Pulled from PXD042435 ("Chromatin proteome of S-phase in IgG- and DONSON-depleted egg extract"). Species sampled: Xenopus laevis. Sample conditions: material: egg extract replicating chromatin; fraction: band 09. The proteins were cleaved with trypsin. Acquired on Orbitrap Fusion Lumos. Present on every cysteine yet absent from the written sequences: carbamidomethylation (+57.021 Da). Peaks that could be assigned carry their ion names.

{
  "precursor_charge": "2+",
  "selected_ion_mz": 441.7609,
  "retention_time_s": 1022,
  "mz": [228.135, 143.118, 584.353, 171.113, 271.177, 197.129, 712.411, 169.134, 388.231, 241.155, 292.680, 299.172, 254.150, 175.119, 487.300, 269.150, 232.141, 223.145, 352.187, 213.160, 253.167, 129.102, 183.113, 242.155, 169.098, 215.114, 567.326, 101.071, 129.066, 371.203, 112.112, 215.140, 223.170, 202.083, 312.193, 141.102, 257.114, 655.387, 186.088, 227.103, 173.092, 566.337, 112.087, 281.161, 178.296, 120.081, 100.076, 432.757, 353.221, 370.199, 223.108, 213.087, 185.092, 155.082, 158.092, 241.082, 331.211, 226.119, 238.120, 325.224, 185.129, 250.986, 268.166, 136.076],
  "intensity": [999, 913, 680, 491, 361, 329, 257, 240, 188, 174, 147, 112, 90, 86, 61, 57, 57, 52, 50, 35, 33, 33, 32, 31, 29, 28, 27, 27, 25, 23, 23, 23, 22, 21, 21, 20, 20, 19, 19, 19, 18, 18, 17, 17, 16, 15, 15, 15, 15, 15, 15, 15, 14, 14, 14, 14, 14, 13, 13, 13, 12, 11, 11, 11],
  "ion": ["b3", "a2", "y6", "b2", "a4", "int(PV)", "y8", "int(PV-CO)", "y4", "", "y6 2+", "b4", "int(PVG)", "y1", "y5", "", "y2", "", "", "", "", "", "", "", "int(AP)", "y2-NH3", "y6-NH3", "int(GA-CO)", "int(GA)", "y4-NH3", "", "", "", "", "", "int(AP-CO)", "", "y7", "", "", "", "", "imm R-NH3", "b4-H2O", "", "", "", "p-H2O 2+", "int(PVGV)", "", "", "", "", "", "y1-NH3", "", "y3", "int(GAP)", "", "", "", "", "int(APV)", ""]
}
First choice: GLGAPVGVGR
How sure: almost certain, 99%
Elemental formula: C38H67N13O11 | Theoretical neutral mass: 881.5083 Da | Mass error: -1.2 ppm | Cleavages seen: 8 of 9 | Precursor neutral mass: 881.507 Da | Order taken from the database: G1-L2